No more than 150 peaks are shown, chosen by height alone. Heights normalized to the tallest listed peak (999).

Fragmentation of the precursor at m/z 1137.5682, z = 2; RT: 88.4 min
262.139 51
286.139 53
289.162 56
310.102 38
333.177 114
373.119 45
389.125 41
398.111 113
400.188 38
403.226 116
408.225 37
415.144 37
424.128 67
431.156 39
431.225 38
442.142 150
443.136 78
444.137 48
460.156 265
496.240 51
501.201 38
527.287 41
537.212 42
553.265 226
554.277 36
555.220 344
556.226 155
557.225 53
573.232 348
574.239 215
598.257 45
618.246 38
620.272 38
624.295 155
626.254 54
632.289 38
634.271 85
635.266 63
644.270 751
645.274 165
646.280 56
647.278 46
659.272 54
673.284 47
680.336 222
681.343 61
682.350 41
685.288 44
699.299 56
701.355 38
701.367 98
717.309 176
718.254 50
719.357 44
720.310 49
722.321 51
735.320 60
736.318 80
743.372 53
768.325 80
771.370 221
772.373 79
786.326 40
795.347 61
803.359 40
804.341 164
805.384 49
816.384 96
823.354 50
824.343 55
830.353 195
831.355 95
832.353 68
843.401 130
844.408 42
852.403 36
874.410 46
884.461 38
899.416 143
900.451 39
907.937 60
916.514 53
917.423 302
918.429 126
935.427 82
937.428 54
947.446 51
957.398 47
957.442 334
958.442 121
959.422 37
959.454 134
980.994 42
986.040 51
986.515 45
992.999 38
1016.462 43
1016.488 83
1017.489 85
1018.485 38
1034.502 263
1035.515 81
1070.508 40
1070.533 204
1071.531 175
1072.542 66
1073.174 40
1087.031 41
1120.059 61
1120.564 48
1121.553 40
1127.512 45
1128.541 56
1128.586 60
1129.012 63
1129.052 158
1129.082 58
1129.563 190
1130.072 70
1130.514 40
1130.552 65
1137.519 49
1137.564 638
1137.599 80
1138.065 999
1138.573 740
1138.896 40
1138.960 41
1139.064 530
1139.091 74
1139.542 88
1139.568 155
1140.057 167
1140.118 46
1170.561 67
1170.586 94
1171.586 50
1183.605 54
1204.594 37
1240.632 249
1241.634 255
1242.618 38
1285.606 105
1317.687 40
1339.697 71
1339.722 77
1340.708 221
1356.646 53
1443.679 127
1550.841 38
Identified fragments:
403.226 y3 +DLR
680.336 y5 +YN
843.401 y6 +Y
957.442 y7 +N
1070.533 y8 +L
1183.605 y9 +L
1240.632 y10 +G
1339.697 y11 +V
1087.031 y19^2+
634.271 b6
735.320 b7 +T
935.427 b9 +SI
1034.502 b10 +V
1204.594 b12 +GL
1317.687 b13 +L
286.139 b3-H2O
717.309 b7-H2O
804.341 b8-H2O
917.423 b9-H2O
1016.488 b10-H2O
1017.489 b10-NH3
1128.541 precursor-H2O^2+
1129.052 precursor-NH3^2+
1137.564 precursor^2+
555.220 NYYN internal
556.226 NYYN internal iso1
557.225 NYYN internal iso2
681.343 y5 iso1
682.350 y5 iso2
844.408 y6 iso1
918.429 b9-H2O iso1
958.442 y7 iso1
1018.485 b10-NH3 iso1
1071.531 y8 iso1
1072.542 y8 iso2
1129.563 precursor-NH3^2+ iso1
1130.072 precursor-NH3^2+ iso2
1138.065 precursor^2+ iso1
1138.573 precursor^2+ iso2
1241.634 y10 iso1
Call: TTTSDQTSIVGLLNYYNDLR - near certain
PTMs: none
Precursor mass error: +1.9 ppm
Matched intensity: 44%
Bonds covered: 11 of 19
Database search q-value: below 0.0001
Precursor neutral mass: 2273.122 Da
Order not shown by the fragments: T2-Q6, S8-I9, Y16-N17, D18-R20

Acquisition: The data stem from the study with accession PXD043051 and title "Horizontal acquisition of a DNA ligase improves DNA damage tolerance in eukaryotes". Taxonomy: Adineta vaga. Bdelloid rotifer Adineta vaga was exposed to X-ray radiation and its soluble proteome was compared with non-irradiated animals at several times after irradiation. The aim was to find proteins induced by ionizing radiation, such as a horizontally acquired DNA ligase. Experimental condition: material: whole animal soluble protein extract. For digestion, trypsin was used. Instrument | timsTOF Pro.